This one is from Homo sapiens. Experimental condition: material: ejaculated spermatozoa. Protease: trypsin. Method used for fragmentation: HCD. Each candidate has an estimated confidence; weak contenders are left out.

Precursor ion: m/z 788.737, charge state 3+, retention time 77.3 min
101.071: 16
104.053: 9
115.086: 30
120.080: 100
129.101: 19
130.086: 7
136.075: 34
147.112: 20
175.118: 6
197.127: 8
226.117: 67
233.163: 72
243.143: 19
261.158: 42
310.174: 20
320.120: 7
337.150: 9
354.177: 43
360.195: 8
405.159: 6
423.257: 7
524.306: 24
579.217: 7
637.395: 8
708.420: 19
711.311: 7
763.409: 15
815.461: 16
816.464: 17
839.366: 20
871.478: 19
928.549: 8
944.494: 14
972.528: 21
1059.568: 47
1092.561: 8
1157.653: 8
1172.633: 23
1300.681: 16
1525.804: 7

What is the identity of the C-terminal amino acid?
K (lysine).

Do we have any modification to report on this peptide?
None to report.

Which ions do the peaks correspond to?
m/z 147.11: y1
m/z 310.17: y2
m/z 423.26: y3
m/z 524.31: y4
m/z 637.40: y5
m/z 708.42: y6
m/z 871.48: y7
m/z 972.53: y8
m/z 1059.57: y9
m/z 1172.63: y10
m/z 1300.68: y11
m/z 1525.80: y13
m/z 763.41: y13^2+
m/z 261.16: b2
m/z 711.31: b6
m/z 839.37: b7
m/z 129.10: y1-18
m/z 130.09: y1-17
m/z 243.14: b2-18
m/z 233.16: a2
m/z 226.12: int QP
m/z 320.12: int DGF
m/z 354.18: int QPQ
m/z 101.07: Q immonium
m/z 104.05: M immonium
m/z 120.08: F immonium
m/z 136.08: Y immonium

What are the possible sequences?
* FLMDGFQPQQLSTYALTLYK, 99%

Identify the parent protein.
Rab-like protein 2A (RABL2A, Q9UBK7), residues 41 to 60; the same sequence is also encoded elsewhere (other genes: 1).

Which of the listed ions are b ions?
b2, b6 and b7.